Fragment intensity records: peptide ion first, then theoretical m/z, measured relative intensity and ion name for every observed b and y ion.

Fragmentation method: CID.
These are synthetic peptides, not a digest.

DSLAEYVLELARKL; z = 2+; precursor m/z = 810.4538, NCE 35
260.1969 ... 20 y2
316.1503 ... 120 b3
387.1874 ... 60 b4
416.2980 ... 80 y3
471.3108 ... 60 y8^2
487.3351 ... 200 y4
516.2300 ... 140 b5
552.8424 ... 20 y9^2
600.4191 ... 360 y5
617.3637 ... 150 y10^2
652.8823 ... 210 y11^2
679.2933 ... 999 b6
680.8590 ... 180 b12^2
709.4243 ... 190 y12^2
729.4617 ... 360 y6
744.9065 ... 629 b13^2
752.9403 ... 410 y13^2
778.3618 ... 320 b7
842.5458 ... 519 y7
891.4458 ... 90 b8
941.6143 ... 280 y8
1020.4884 ... 70 b9
1104.6776 ... 320 y9
1133.5725 ... 40 b10
1204.6096 ... 70 b11
1233.7201 ... 200 y10
1304.7573 ... 60 y11
1360.7107 ... 190 b12

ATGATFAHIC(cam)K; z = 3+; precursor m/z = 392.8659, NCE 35
173.0921 ... 90 b2
438.7234 ... 40 y7^2
474.2420 ... 40 y8^2
502.7527 ... 999 y9^2
515.7424 ... 20 b10^2
549.2667 ... 30 b6
553.2766 ... 80 y10^2

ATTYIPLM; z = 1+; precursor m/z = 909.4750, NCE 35
360.1952 ... 639 y3
437.2031 ... 170 b4
473.2792 ... 90 y4
550.2871 ... 999 b5
636.3425 ... 10 y5
647.3399 ... 90 b6
737.3902 ... 10 y6
760.4240 ... 260 b7